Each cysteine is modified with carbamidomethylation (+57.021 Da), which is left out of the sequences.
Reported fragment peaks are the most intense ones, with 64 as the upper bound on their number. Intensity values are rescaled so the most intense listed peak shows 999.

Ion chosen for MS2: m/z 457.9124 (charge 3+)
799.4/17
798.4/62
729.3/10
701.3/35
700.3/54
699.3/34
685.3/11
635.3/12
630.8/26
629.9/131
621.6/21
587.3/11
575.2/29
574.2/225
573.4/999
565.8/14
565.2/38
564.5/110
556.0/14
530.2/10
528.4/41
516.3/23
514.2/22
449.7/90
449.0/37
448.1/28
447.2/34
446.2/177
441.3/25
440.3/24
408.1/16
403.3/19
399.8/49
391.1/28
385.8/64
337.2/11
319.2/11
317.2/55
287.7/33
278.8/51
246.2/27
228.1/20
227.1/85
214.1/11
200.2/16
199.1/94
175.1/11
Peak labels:
- 246.2: y2 +AR
- 317.2: y3 +A
- 446.2: y4 +E
- 574.2: y5 +Q
- 287.7: y5++
- 516.3: y9++
- 573.4: y10++ +N
- 629.9: y11++ +I
- 227.1: b2 +II
- 699.3: b6
- 798.4: b7 +V
- 399.8: b7++
- 528.4: b9++ +QE
- 199.1: a2
- 441.3: a4
- 447.2: y4 13C
- 575.2: y5 13C
- 799.4: b7 13C
Top hit: IINKDDVQEAAR
Reliability: 99%
Formula: C57H98N18O21
Monoisotopic mass: 1370.7154 Da
Precursor mass error: -0.0 ppm
Share of listed intensity explained: 72%
Bonds covered: 8 of 11
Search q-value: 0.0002
Organism: Ceratopteris richardii
Observed mass: 1370.715 Da
Residues whose order the peaks leave open: K4-D6, A11-R12

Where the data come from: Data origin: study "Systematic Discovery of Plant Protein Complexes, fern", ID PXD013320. The biological source of the sample is Ceratopteris richardii. Experimental condition: run type: fraction series; material: frond extract; extract: native extract, size exclusion chromatography. Cleavage enzyme: trypsin. Instrument = Orbitrap Fusion. Fragment m/z values are accurate only to about 0.5.